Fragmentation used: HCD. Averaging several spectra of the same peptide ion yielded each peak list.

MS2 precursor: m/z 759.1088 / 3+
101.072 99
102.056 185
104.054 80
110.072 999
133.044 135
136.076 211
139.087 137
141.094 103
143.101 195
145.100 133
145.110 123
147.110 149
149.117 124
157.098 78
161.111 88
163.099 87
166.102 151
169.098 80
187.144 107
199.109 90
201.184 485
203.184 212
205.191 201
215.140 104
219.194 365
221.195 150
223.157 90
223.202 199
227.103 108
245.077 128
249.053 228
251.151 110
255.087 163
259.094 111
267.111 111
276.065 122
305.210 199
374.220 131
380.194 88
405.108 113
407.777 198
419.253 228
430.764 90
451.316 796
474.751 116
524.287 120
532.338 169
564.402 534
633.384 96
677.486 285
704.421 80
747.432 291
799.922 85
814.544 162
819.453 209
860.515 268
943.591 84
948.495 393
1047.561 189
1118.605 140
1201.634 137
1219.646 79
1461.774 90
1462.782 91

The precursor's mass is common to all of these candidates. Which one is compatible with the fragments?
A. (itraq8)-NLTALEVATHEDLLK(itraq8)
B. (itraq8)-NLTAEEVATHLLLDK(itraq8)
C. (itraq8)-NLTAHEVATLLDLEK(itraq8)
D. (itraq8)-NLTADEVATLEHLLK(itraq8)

D

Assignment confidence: 99%
Interpreted peaks: 451.316 y1, 564.402 y2, 677.486 y3, 814.544 y4, 407.777 y4²⁺, 943.591 y5, 419.253 b1, 532.338 b2, 633.384 b3, 704.421 b4, 819.453 b5, 948.495 b6, 1047.561 b7, 1118.605 b8, 1219.646 b9, 1461.774 b11, 799.922 b12²⁺, 1201.634 b9-H2O, 187.144 int LT-CO, 215.140 int LT, 223.157 int HL-CO, 245.077 int DE, 251.151 int HL, 267.111 int EH, 380.194 int LEH, 102.056 immonium E, 110.072 immonium H, 305.210 whole tag, 1462.782 b11 isotope